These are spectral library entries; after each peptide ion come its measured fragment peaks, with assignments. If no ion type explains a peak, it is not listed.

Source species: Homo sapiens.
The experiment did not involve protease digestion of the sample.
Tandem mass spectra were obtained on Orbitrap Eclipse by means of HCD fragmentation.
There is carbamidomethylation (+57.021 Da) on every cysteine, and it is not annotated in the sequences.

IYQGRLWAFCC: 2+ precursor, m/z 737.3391
120.08	19	immonium F
133.04	25	immonium C(cam)
136.08	27	immonium Y
159.09	11	immonium W
179.05	42	y1
249.16	32	a2
277.16	9	b2
308.11	22	internal FC
321.07	21	y2-H2O
339.08	100	y2
379.15	8	internal AFC
486.15	18	y3
557.20	8	y4
618.34	20	b5
703.43	10	a6
731.43	13	b6
889.51	22	a7
917.51	45	b7
960.55	24	a8
988.55	58	b8
1069.48	33	y8
1107.62	41	a9
1135.62	81	b9
1180.52	8	y9-NH3
1197.54	42	y9
1295.65	19	b10
1360.62	12	y10
How sure: firm, 99%

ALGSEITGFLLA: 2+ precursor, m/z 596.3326
120.08	46	immonium F
157.13	42	a2
185.13	30	b2
199.18	15	internal LL-CO
203.14	95	y2
227.18	16	internal LL
242.15	7	b3
306.14	21	internal TGF
316.22	7	y3
318.18	8	internal GFL
440.21	15	b5-H2O
458.22	18	b5
571.31	12	b6
603.35	10	y6-H2O
672.36	11	b7
711.37	9	b8-H2O
729.38	34	b8
848.45	15	a9
858.43	57	b9-H2O
876.45	100	b9
971.52	31	b10-H2O
989.53	75	b10
How sure: firm, 99%